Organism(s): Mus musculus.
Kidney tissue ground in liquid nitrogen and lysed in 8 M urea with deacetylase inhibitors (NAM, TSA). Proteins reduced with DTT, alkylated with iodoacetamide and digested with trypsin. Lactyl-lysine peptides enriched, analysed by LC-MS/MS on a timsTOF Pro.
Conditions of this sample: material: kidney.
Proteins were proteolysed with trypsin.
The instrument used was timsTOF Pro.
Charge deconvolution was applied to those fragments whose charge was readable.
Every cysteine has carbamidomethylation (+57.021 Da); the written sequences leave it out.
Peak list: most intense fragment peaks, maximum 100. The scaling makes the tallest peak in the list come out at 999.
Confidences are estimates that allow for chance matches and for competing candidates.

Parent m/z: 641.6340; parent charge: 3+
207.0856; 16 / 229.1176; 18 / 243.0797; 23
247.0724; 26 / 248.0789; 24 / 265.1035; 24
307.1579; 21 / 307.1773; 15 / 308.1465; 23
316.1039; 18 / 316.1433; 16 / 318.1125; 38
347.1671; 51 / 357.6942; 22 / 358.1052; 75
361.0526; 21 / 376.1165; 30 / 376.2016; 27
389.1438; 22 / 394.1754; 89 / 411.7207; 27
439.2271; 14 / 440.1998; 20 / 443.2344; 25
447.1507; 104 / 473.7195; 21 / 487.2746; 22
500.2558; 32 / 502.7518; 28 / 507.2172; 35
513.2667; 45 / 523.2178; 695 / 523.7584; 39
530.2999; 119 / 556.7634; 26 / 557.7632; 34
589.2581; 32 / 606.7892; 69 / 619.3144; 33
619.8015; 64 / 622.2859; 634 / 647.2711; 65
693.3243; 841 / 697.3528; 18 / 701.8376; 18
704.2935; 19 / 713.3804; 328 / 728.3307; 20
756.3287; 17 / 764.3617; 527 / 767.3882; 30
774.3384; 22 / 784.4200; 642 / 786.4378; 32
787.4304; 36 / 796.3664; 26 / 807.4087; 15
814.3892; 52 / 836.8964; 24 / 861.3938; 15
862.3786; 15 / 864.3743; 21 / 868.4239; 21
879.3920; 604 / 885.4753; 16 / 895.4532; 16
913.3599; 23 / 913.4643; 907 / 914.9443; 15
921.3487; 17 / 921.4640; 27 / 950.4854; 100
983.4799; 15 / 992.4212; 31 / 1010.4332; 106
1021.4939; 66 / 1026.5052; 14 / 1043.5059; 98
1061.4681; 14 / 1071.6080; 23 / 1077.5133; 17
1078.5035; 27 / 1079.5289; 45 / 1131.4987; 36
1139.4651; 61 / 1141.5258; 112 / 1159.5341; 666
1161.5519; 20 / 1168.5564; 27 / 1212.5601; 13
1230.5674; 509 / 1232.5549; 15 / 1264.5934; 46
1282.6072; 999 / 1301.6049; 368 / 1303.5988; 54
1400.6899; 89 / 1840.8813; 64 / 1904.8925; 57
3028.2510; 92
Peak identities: 394.1754 is y3 +SCK | 523.2178 is y4 +E | 622.2859 is y5 +V | 693.3243 is y6 +A | 347.1671 is y6++ | 764.3617 is y7 +A | 879.3920 is y8 +D | 440.1998 is y8++ | 1010.4332 is y9 +M | 1139.4651 is y10 +E | 513.2667 is b5 | 713.3804 is b6 +K[Lactyl] | 784.4200 is b7 +A | 913.4643 is b8 +E | 1159.5341 is b10 +MD | 1230.5674 is b11 +A | 1301.6049 is b12 +A | 992.4212 is y9-H2O | 307.1773 is b3-H2O | 767.3882 is b7-NH3 | 895.4532 is b8-H2O | 1141.5258 is b10-H2O | 1212.5601 is b11-H2O | 229.1176 is int VE | 247.0724 is int MD | 318.1125 is int MDA | 358.1052 is int EMD-H2O | 376.1165 is int EMD
Best candidate: VPQSTK[Lactyl]AEMDAAVESCK
Reliability: 80%
Not ruled out: anything else (20%)
Observed mass: 1921.880 Da